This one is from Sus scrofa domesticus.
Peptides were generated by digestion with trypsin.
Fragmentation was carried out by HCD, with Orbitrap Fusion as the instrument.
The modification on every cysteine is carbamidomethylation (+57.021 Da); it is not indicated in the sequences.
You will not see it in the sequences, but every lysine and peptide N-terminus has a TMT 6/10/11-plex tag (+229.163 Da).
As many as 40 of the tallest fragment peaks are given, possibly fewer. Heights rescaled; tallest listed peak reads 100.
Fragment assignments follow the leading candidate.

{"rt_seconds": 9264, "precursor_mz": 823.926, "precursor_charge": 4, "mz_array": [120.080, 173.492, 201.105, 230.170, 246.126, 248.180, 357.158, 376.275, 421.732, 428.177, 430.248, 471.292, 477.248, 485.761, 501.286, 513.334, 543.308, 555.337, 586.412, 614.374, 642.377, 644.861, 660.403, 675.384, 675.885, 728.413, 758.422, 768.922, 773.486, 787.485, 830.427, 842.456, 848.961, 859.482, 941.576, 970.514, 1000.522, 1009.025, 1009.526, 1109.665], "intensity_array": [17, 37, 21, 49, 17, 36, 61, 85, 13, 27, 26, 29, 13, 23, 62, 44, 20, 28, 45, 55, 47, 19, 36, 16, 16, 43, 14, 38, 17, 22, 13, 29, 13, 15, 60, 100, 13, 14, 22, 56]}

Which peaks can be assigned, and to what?
immonium F 120.080, whole tag 230.170, int(QPM) 357.158, y1 376.275, int(EPSN) 428.177, b2 430.248, y6²⁺ 471.292, b3 501.286, y2 513.334, y8²⁺ 555.337, b4 614.374, y3 660.403, b5 728.413, y12²⁺ 768.922, y4 773.486, b6 842.456, y6 941.576, b7 970.514, y8 1109.665

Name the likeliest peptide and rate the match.
EAALNNQPMQVMAEPSNEPAPALFHK (almost certain, 99%)

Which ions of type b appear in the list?
b2, b3, b4, b5, b6 and b7.

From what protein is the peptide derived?
[histone H3]-lysine(4) N-trimethyltransferase (A0A8D0IWG3), residues 512 to 537 (not unique: other genes encoding it, 13).

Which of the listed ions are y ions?
y1, y2, y3, y4, y6, y8 and y12.

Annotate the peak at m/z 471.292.
The peak at m/z 471.292 is y6²⁺: the last 6 residues (PALFHK), charge 2+.